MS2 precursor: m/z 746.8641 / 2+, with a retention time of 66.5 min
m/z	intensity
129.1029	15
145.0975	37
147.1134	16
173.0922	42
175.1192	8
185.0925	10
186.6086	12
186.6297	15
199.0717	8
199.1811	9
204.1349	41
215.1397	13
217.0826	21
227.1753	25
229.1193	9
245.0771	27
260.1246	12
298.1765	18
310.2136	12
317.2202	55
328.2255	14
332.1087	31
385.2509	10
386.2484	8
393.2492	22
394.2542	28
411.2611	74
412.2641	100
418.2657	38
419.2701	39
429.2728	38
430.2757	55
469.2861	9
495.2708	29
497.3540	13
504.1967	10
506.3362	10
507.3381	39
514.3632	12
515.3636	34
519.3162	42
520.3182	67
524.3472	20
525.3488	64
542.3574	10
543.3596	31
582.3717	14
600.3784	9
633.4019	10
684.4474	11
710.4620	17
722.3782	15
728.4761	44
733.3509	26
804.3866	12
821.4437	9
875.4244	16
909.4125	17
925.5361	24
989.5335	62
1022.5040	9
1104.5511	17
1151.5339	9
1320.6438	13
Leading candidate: TASEDPAVM[+15.9949]ETVVK
Confidence in the match: 0.99
Mods: oxidation on M9; Precursor mass error: +0.7 ppm; Cleavages seen: 7 of 13; Protein match: Nuclear pore complex protein Nup98-Nup96 (NUP98, A0A8V0XI70); Position in protein: 1251-1264; Species: Gallus gallus
Fragment annotation: 147.1134: y1, 722.3782: y6, 821.4437: y7, 989.5335: y9, 495.2708: y9^2+, 1104.5511: y10, 1320.6438: y12, 173.0922: b2, 260.1246: b3, 504.1967: b5, 129.1029: y1-H2O, 328.2255: y3-NH3, 429.2728: y4-NH3, 925.5361: y9-CH4SO, 145.0975: a2

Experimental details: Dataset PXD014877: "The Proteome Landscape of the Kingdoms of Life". Recorded for this sample: organism: Gallus gallus; fraction: high-pH fraction 7. The enzyme used for digestion was trypsin. The measurements used Q Exactive as the mass spectrometer and HCD for fragmentation.